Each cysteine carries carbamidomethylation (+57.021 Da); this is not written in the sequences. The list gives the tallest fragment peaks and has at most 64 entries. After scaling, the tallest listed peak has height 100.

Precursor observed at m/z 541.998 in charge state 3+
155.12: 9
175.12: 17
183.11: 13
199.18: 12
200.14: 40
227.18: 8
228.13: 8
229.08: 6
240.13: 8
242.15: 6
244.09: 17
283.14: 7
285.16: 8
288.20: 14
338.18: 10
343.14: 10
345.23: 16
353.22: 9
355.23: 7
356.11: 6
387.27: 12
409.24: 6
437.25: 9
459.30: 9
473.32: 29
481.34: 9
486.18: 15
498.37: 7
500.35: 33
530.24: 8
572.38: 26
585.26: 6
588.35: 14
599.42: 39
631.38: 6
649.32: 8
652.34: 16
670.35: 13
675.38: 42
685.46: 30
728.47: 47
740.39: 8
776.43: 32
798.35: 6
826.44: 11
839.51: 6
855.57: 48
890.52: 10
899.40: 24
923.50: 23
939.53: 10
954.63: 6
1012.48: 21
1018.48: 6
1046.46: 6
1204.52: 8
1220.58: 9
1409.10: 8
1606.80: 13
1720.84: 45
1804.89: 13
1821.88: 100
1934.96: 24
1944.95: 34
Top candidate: KAPGQSTVGLLIQLAK
Probability correct: 0.98
Other candidates: nothing close
Explained intensity: 22%; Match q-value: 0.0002; Precursor neutral mass: 1622.972 Da
Explained peaks: 183.11 is b2-NH3 | 200.14 is b2 | 283.14 is int(PGQ) | 285.16 is b6 2+ | 355.23 is int(LIQ) | 459.30 is y4 | 572.38 is y5 | 652.34 is b7-H2O | 670.35 is b7 | 685.46 is y6 | 826.44 is b9 | 855.57 is y8 | 939.53 is b10 | 954.63 is y9

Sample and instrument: Material from Candida albicans was analysed. Cleavage enzyme: trypsin. Run on Q Exactive.